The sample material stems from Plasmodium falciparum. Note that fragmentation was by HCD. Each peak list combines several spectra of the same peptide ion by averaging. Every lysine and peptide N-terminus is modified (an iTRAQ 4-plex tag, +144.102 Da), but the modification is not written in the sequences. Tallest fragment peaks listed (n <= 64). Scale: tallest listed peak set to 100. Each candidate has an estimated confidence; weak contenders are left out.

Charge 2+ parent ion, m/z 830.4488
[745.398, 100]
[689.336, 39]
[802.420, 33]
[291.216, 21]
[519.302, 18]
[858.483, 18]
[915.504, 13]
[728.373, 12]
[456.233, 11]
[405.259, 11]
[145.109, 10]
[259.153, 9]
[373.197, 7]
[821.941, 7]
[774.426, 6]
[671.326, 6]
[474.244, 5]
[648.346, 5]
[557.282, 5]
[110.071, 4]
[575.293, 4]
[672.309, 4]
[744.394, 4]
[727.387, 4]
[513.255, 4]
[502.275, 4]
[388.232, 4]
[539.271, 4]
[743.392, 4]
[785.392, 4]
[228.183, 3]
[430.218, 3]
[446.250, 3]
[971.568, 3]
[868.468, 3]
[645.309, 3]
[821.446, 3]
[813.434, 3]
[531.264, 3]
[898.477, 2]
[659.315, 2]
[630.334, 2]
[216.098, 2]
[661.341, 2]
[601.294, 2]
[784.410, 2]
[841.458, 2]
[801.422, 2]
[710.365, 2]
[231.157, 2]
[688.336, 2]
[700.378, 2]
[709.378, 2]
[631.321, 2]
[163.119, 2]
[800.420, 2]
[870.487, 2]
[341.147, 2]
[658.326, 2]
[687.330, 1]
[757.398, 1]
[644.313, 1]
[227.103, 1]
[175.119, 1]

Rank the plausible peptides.
NNTTNIIPENNK [confident, 99%]

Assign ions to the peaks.
145.109 (whole tag); 216.098 (NT internal); 227.103 (PE internal); 231.157 (a1); 259.153 (b1); 291.216 (y1); 341.147 (PEN internal); 373.197 (b2); 388.232 (y2-NH3); 405.259 (y2); 446.250 (a3); 456.233 (b3-H2O); 474.244 (b3); 502.275 (y3-NH3); 519.302 (y3); 557.282 (b4-H2O); 575.293 (b4); 630.334 (y4-H2O); 631.321 (y4-NH3); 648.346 (y4); 661.341 (a5); 671.326 (b5-H2O); 672.309 (b5-NH3); 689.336 (b5); 727.387 (y5-H2O); 728.373 (y5-NH3); 745.398 (y5); 774.426 (a6); 784.410 (b6-H2O); 785.392 (b6-NH3); 802.420 (b6); 821.446 (precursor-H2O 2+); 821.941 (precursor-NH3 2+); 841.458 (y6-NH3); 858.483 (y6); 898.477 (b7-NH3); 915.504 (b7); 971.568 (y7)

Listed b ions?
b1, b2, b3, b4, b5, b6 and b7.

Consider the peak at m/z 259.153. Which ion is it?
The annotation at m/z 259.153 is b1, which stands for the first residue (N), charge 1+.

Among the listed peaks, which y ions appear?
y1, y2, y3, y4, y5, y6 and y7.